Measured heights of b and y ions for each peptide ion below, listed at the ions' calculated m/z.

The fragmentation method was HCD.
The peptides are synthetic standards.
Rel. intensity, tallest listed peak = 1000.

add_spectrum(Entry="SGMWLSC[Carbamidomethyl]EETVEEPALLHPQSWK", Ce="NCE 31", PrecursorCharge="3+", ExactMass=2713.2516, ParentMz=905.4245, mz=[145.0608,147.1128,276.1013,333.1921,391.7008,420.2242,462.1806,548.2827,575.2646,588.8298,645.3355,653.3511,717.8724,782.3944,817.9305,882.4518,895.4785,1008.5625,1026.9884,1070.5044,1079.5996,1127.0464,1176.6523,1305.6949,1434.7375,1533.8060,1634.8536], intensity=[43,177,221,81,44,119,394,73,173,290,1000,55,62,294,31,63,147,63,38,198,70,82,756,158,297,105,57], assignment=["b_2","y_1","b_3","y_2","y_6 2+","y_3","b_4","y_4","b_5","y_10 2+","y_5","y_11 2+","y_12 2+","y_6","y_14 2+","y_15 2+","y_7","y_8","y_17 2+","y_18 2+","y_9","y_19 2+","y_10","y_11","y_12","y_13","y_14"])

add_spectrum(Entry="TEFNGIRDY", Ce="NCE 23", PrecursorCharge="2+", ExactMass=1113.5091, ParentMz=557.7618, mz=[182.0812,231.0975,297.1081,378.1660,442.7167,453.2092,467.2249,492.2089,507.2380,566.2933,623.3148,662.3144,737.3577,818.4155,884.4261,933.4424,1013.4687], intensity=[99,655,40,87,134,132,39,39,17,52,229,15,344,37,1000,38,35], assignment=["y_1","b_2","y_2","b_3","y_7 2+","y_3","b_8 2+","b_4","y_8 2+","y_4","y_5","b_6","y_6","b_7","y_7","b_8","y_8"])

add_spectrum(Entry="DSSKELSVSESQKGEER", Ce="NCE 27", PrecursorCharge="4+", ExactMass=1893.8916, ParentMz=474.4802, mz=[175.1190,203.0663,304.1616,374.1796,417.2092,481.7305,490.2256,525.2465,535.9408,547.2358,564.9515,574.7808,593.9622,618.2968,660.3199,674.8388,739.3601,747.3519], intensity=[164,74,90,27,173,104,92,1000,32,82,189,305,51,277,76,44,42,136], assignment=["y_1","b_2","y_2","b_7 2+","y_7 2+","y_8 2+","y_4","y_9 2+","y_14 3+","b_5","y_15 3+","y_10 2+","y_16 3+","y_11 2+","b_6","y_12 2+","y_13 2+","b_7"])

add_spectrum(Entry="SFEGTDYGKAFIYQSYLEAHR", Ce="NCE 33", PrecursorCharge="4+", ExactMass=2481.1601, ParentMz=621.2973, mz=[156.5926,175.1190,192.1111,209.1187,235.1077,312.1779,313.1745,364.1503,383.2150,394.7061,438.2221,502.2514,512.2576,583.7831,615.9810,625.3416,640.3251,654.3232,707.0129,713.8593,749.3779,750.0272,788.4050,841.9361,875.4370,923.4678,980.9813,1003.4955,1031.5051,1060.0157,1166.5588,1203.5317,1279.6429,1316.6157], intensity=[19,332,18,21,745,147,112,74,420,117,118,72,690,156,32,852,41,34,64,21,52,50,437,93,1000,66,47,293,35,29,180,48,35,30], assignment=["y_2 2+","y_1","y_3 2+","y_5 3+","b_2","y_2","y_5 2+","b_3","y_3","y_6 2+","y_7 2+","y_8 2+","y_4","y_9 2+","y_15 3+","y_5","y_10 2+","y_16 3+","y_18 3+","y_11 2+","y_12 2+","y_19 3+","y_6","y_14 2+","y_7","y_15 2+","y_16 2+","y_8","y_17 2+","y_18 2+","y_9","b_11","y_10","b_12"])